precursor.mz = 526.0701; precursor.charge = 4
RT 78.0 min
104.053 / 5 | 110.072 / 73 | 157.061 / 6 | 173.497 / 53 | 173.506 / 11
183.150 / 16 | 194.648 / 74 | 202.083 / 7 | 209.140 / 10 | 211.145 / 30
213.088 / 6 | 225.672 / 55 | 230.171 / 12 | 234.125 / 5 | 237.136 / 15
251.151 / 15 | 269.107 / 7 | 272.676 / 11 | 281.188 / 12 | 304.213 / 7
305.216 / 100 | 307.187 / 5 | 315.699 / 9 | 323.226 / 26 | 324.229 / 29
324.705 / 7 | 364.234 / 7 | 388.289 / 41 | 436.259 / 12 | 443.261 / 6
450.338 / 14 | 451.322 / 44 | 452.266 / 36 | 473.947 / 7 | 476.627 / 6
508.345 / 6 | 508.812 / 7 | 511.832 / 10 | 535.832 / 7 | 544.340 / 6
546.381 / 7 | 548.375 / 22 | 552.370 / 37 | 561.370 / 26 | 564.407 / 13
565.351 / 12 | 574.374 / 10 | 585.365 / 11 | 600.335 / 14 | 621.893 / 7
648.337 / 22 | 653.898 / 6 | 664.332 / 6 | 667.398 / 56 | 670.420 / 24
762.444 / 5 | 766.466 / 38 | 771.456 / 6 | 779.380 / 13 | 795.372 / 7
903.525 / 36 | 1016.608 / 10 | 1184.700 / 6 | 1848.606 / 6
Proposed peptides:
1) K[TMTpro]QSNPLLIHVDTK[TMTpro] 0.85
2) [TMTpro]-KQSNPLLIHVDTK[TMTpro] 0.15
Positional isomers that this scan does not fully resolve.
Molecular formula: C82[13C]14H163N21[15N]4O26; Precursor mass error: -1.9 ppm; Cleavages seen: 11 of 12; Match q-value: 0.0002; Source protein: Prolyl endopeptidase (Prep, Q9QUR6); Protein positions: 665-677; Organism: Mus musculus; Neutral mass: 2100.251 Da; Order not fixed by the main ion series: K1-Q2
Peaks accounted for, assuming the first:
imm H	110.07
b(2)-NH3++	272.68
b(2)++	281.19
whole tag	305.22
b(3)-H2O++	315.70
int PLL	324.23
b(3)++	324.71
int LIH	364.23
y(5)-H2O++	443.26
y(1)	451.32
y(5)++	452.27
y(6)++	508.81
b(2)-NH3	544.34
y(2)	552.37
b(2)	561.37
y(7)++	565.35
int PLLIH	574.37
y(8)++	621.89
y(3)	667.40
y(9)++	670.42
b(4)	762.44
y(4)	766.47
y(5)	903.53
y(6)	1016.61

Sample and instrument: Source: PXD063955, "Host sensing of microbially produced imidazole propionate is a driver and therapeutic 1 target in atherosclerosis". The sample is from Mus musculus. Peptides were generated by digestion with trypsin. Tandem mass spectra were obtained on Orbitrap Fusion by means of HCD fragmentation.